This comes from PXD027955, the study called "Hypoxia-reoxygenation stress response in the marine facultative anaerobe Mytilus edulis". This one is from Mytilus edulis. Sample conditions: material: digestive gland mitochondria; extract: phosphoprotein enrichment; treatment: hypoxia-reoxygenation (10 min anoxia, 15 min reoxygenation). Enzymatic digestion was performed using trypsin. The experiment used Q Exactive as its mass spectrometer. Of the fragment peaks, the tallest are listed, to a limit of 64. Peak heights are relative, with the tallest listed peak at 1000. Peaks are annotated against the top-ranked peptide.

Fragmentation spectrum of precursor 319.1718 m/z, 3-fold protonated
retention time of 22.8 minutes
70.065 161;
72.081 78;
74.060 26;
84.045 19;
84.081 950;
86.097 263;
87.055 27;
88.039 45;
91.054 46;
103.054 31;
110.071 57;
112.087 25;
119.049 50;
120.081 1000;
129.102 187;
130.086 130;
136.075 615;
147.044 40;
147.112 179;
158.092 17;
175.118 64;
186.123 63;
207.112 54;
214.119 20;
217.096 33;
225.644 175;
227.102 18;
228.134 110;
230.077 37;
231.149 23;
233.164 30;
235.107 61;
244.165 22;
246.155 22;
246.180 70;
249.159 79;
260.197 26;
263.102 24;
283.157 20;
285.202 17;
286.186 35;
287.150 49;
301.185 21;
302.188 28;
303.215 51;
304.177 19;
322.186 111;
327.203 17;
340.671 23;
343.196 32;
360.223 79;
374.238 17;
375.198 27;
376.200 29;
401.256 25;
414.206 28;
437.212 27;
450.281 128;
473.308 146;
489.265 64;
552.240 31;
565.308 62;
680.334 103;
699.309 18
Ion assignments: y1(2+) 74.060 | immonium K-NH3 84.081 | immonium D 88.039 | immonium R-NH3 112.087 | immonium F 120.081 | y1-H2O 129.102 | y1-NH3 130.086 | y1 147.112 | y3(2+) 225.644 | y4(2+) 283.157 | y2-H2O 285.202 | y2-NH3 286.186 | y2 303.215 | y5(2+) 340.671 | y6(2+) 414.206 | y3 450.281 | y4 565.308 | y5 680.334
Rank 1: KFDDFRK
Conf.: 99%
Other contenders: -
Theoretical neutral mass: 954.4923 Da | Explained intensity: 52% | Cleavages seen: 6 of 6 | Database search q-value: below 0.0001